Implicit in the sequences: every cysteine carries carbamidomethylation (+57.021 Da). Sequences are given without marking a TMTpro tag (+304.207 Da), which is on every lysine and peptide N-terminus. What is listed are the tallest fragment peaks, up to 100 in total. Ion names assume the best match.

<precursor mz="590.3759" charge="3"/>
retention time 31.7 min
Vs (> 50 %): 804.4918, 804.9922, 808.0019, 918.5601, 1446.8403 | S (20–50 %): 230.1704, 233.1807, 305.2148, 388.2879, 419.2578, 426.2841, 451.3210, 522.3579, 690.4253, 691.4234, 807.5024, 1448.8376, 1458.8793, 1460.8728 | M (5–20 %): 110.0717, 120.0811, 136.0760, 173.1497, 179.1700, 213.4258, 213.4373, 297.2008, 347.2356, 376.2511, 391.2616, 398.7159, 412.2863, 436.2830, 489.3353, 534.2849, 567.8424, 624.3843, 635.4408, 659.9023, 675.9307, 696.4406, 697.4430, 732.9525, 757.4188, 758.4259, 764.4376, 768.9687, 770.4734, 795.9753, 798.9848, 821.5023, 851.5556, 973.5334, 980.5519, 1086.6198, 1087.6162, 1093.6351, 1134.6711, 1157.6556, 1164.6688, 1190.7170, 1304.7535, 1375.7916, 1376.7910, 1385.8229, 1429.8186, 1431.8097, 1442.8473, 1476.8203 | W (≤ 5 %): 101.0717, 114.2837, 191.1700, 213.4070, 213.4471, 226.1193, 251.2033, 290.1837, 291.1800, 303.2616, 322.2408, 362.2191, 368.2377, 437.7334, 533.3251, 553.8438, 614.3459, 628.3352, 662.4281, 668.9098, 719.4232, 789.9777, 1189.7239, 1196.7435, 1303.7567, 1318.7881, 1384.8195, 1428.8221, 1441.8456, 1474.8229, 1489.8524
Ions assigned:
y1	451.3210
y2	522.3579
y3	635.4408
y5	821.5023
y6	918.5601
y7²⁺	675.9307
b1	419.2578
b2	851.5556
b2²⁺	426.2841
b5	1134.6711
b5²⁺	567.8424
b6²⁺	624.3843
b7	1318.7881
b7²⁺	659.9023
a1	391.2616
whole tag	305.2148
Match: NKPGEIAK, 99%
Calculated mass: 1768.1029 Da
Precursor error: +1.7 ppm
Bond coverage: 6 of 7
Protein's organism: Homo sapiens

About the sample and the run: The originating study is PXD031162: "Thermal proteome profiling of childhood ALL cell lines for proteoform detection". Derived from Homo sapiens. Sample details: material: cells; health: childhood B cell precursor acute lymphoblastic leukemia; extract: soluble protein after heat treatment; fraction: 55. The protease used was trypsin. Instrument: Q Exactive HF; fragmentation: HCD.